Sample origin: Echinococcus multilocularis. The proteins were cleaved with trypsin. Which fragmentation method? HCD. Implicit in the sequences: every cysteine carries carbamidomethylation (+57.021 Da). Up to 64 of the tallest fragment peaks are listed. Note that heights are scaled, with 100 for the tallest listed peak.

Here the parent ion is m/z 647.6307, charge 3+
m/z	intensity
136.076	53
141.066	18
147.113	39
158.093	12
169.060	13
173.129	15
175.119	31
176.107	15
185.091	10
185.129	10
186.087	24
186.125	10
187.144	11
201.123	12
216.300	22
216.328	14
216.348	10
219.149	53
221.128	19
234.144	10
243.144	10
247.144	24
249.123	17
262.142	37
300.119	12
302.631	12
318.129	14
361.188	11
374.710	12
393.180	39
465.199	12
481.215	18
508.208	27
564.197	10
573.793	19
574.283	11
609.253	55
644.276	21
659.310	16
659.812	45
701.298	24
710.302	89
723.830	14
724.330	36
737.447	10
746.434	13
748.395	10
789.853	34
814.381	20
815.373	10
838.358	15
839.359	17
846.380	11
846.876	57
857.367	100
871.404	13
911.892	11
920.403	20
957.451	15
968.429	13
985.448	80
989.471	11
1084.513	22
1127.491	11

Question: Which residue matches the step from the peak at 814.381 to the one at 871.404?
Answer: Subtraction gives 57.023, which matches the residue mass of glycine (G) (57.021).

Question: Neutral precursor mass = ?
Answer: Computed: 1939.870 Da. Method: (m/z − 1.00728) × 3.

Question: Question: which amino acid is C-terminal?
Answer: Lysine, K.

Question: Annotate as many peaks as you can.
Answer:
y1 +K 147.113
y2 +D 262.142
y3 +M 393.180
y4 +D 508.208
y5 +T 609.253
y6 +T 710.302
y7 +F 857.367
y11 1127.491
b2 +AN 186.087
b5 +ASH 481.215
b6 +Y 644.276
b7 +G 701.298
b8 +L 814.381
b9 +G 871.404
b11 +GG 985.448
b12 +V 1084.513
y7-H2O 839.359
b2-NH3 169.060
b11-NH3 968.429
a2 158.093
a11 957.451
VF-CO internal 219.149
FT-CO internal 221.128
VF internal 247.144
FT internal 249.123
TTD-H2O internal 300.119
TTD internal 318.129
GGVF internal 361.188
FTTD internal 465.199
imm Y 136.076

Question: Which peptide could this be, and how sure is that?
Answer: ANASHYGLGGGVFTTDMDK (prob. 0.99)

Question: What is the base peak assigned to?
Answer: m/z 857.367 corresponds to y7, i.e. the last 7 residues (FTTDMDK), charge 1+.